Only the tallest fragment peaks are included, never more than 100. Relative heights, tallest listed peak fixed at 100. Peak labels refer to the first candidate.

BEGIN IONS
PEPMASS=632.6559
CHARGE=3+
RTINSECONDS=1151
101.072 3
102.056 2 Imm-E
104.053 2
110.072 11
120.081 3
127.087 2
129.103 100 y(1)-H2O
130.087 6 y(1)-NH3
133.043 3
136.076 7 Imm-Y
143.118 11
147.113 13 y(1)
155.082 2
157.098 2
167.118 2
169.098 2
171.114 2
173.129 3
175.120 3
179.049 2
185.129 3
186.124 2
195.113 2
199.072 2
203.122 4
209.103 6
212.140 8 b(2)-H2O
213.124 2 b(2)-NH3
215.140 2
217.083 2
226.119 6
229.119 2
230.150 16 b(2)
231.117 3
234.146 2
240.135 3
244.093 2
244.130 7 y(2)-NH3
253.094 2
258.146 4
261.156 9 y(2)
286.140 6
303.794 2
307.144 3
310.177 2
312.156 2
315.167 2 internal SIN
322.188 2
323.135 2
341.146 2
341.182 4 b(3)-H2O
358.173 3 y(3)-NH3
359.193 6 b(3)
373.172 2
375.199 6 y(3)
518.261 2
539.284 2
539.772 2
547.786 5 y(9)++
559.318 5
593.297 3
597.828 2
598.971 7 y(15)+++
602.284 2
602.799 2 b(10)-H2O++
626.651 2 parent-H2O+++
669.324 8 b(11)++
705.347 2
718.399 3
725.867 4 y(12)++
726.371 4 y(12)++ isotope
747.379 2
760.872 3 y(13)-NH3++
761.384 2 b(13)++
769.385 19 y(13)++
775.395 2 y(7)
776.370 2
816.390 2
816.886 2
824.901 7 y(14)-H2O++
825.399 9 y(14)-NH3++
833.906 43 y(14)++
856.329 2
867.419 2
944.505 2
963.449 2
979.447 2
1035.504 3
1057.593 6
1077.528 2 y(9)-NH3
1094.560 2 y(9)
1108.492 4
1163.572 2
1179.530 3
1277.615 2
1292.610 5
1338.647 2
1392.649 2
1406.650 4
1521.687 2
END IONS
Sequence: TKESINEYRTDALNNK - near certain, 99%
PTMs: none | Monoisotopic mass: 1894.9385 Da | Precursor error: +3.9 ppm | Bond coverage: 10 of 15 | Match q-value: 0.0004 | Observed mass: 1894.946 Da | Residues whose order the peaks leave open: I5-E7, Y8-R9, T10-D11, A12-L13

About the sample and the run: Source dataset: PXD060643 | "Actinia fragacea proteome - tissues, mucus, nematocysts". The sample was obtained from Actinia fragacea. Experimental condition: extract: SDT buffer protein extract, trypsin digest. The protein sample was treated with trypsin for digestion. Which instrument and fragmentation? Q Exactive HF and HCD.